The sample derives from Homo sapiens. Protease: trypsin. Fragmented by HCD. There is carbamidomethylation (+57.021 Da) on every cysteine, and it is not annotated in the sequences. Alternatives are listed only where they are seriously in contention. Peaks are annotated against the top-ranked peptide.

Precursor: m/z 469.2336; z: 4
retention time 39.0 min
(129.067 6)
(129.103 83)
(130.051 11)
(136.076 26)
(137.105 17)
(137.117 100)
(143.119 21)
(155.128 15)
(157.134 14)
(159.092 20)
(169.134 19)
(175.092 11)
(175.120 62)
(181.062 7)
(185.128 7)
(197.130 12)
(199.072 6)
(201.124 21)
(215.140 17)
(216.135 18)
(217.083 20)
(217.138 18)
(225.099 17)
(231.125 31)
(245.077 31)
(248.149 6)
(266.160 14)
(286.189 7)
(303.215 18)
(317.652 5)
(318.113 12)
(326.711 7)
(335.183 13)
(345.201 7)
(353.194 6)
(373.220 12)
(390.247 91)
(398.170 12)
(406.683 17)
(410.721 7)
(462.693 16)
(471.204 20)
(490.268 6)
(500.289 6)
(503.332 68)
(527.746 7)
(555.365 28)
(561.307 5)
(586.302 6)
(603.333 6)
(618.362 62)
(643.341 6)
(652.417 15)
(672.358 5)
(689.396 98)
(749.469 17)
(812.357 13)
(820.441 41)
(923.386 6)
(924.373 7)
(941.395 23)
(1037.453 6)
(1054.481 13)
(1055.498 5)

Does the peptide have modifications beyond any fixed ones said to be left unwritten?
None.

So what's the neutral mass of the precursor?
1872.905 Da [(m/z − 1.00728) × 4].

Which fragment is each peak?
175.120	y1
303.215	y2
390.247	y3
503.332	y4
618.362	y5
689.396	y6
345.201	y6++
820.441	y7
410.721	y7++
216.135	b2
353.194	b3
812.357	b7
406.683	b7++
941.395	b8
471.204	b8++
1054.481	b9
527.746	b9++
286.189	y2-NH3
373.220	y3-NH3
335.183	b3-H2O
398.170	b7-NH3++
923.386	b8-H2O
924.373	b8-NH3
462.693	b8-NH3++
1037.453	b9-NH3
199.072	SE-H2O internal
201.124	IS internal
217.083	SE internal
225.099	HS internal
245.077	DE internal
266.160	KH internal
318.113	MAD internal

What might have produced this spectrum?
SKHSEQDELMADISKR - 98%

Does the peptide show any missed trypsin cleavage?
The peptide has 2, after K2 and K15.

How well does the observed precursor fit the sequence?
Theoretical m/z = 469.2323, thus error = +2.8 ppm.